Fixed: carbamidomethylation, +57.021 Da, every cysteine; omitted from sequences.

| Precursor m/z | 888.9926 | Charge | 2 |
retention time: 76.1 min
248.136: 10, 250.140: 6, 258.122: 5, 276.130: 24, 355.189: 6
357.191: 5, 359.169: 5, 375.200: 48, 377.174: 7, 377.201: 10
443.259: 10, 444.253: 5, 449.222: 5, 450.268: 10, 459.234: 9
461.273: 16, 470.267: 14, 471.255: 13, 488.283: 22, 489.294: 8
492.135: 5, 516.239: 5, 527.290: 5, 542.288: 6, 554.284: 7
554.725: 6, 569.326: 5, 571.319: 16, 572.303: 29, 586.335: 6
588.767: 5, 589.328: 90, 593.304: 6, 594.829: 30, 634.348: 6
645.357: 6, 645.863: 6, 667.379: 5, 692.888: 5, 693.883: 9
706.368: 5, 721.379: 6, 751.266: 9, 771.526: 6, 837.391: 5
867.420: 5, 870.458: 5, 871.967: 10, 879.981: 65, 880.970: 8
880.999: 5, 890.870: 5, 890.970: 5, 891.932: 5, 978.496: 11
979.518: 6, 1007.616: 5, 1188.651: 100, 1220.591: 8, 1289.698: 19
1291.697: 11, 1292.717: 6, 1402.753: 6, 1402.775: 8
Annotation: y5 = 634.348 | y6 +S = 721.379 | y11 = 1188.651 | y11^2+ = 594.829 | y12 +T = 1289.698 | y12^2+ = 645.357 | y13 +L = 1402.775 | b2 +QF = 276.130 | b3 +V = 375.200 | b4 +L = 488.283 | b5 +T = 589.328 | y13-H2O^2+ = 692.888 | b2-H2O = 258.122 | b3-H2O = 357.191 | b4-H2O = 470.267 | b4-NH3 = 471.255 | b5-H2O = 571.319 | b5-NH3 = 572.303 | a2 = 248.136 | precursor-H2O^2+ = 879.981 | internal FVLT = 461.273 | y12^2+ isotope = 645.863
Shortlist:
  QFVLTPLGSLSWTTVK: fairly confident, 90%
Modifications: none; Mass error: -6.5 ppm; Intensity explained: 66%; Backbone bonds with an ion: 6 of 15; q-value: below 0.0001; Observed mass: 1775.971 Da; Order not fixed by the main ion series: Q1-F2, P6-L10, W12-K16

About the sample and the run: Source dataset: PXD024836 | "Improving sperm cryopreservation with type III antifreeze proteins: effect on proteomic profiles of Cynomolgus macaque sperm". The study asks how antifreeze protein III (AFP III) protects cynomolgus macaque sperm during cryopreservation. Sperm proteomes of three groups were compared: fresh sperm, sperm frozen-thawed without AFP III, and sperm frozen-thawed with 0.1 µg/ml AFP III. Cleaved with trypsin. Data acquired on timsTOF Pro.